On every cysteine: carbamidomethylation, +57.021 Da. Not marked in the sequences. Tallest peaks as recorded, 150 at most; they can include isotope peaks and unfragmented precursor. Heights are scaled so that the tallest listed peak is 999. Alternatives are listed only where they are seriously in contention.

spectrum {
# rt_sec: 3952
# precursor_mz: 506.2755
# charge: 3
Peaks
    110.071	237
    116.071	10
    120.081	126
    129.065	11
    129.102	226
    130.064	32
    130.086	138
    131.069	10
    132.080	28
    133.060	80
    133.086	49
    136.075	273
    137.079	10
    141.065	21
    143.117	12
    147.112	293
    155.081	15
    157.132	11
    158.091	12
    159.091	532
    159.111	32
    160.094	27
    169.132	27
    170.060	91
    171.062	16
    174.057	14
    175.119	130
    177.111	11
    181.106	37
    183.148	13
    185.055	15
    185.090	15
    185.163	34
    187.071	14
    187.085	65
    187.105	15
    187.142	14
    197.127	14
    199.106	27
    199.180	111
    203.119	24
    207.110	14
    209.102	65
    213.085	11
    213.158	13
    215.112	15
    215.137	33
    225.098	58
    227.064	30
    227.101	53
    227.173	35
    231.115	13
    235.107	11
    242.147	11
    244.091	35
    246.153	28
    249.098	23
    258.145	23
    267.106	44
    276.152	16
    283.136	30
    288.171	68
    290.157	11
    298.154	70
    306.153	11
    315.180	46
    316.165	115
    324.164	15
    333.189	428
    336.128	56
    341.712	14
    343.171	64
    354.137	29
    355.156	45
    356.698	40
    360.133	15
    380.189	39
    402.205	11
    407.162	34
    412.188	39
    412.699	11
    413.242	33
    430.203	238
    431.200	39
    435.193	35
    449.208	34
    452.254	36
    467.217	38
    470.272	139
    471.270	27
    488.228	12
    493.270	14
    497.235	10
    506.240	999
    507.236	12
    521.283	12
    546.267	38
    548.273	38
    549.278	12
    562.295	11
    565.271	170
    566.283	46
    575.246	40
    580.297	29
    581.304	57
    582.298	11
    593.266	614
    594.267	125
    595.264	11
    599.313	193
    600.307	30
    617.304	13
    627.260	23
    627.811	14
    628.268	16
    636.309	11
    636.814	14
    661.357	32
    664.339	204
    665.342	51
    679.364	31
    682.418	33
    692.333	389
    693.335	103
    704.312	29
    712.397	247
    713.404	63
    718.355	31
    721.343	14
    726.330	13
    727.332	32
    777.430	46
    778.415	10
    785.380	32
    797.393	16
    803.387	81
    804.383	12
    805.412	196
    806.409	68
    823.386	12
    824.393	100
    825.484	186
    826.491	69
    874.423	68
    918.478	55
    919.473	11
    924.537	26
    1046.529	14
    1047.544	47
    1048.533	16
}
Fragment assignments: 147.112 -> y1 +K, 470.272 -> y4 +HSV, 599.313 -> y5 +E, 712.397 -> y6 +L, 356.698 -> y6++, 825.484 -> y7 +L, 413.242 -> y7++, 343.171 -> b3 +RAD, 430.203 -> b4 +S, 593.266 -> b5 +Y, 692.333 -> b6 +V, 805.412 -> b7 +L, 1047.544 -> b9 +LE, 129.102 -> y1-H2O, 130.086 -> y1-NH3, 452.254 -> y4-H2O, 581.304 -> y5-H2O, 412.188 -> b4-H2O, 627.811 -> b11-NH3++, 315.180 -> a3, 402.205 -> a4, 565.271 -> a5, 664.339 -> a6, 159.111 -> internal SV-CO, 185.163 -> internal VL-CO, 187.071 -> internal AD, 187.105 -> internal SV, 199.180 -> internal LL-CO, 213.158 -> internal VL, 225.098 -> internal HS, 227.173 -> internal LL, 249.098 -> internal EH-H2O, 267.106 -> internal EH, 306.153 -> internal HSV-H2O, 324.164 -> internal HSV, 336.128 -> internal EHS-H2O, 354.137 -> internal EHS, 380.189 -> internal LEH, 110.071 -> imm(H), 136.075 -> imm(Y), 137.079 -> imm(Y) iso1, 471.270 -> y4 iso1, 594.267 -> b5 iso1, 665.342 -> a6 iso1, 693.335 -> b6 iso1, 713.404 -> y6 iso1, 806.409 -> b7 iso1, 826.491 -> y7 iso1
Ranked matches:
#1 RADSYVLLEHSVK [99%]
Molecular formula: C67H109N19O21
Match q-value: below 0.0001
Protein: Anaphase-promoting complex subunit 5 (Anapc5, Q8BTZ4)
Location: 339-351
Protein's organism: Mus musculus
Residues the ladder does not order: R1-D3, H10-V12

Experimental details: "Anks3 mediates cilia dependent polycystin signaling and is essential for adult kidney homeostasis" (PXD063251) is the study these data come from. Sample organism: Mus musculus. Digestion of the proteins employed trypsin. Measured on Q Exactive Plus.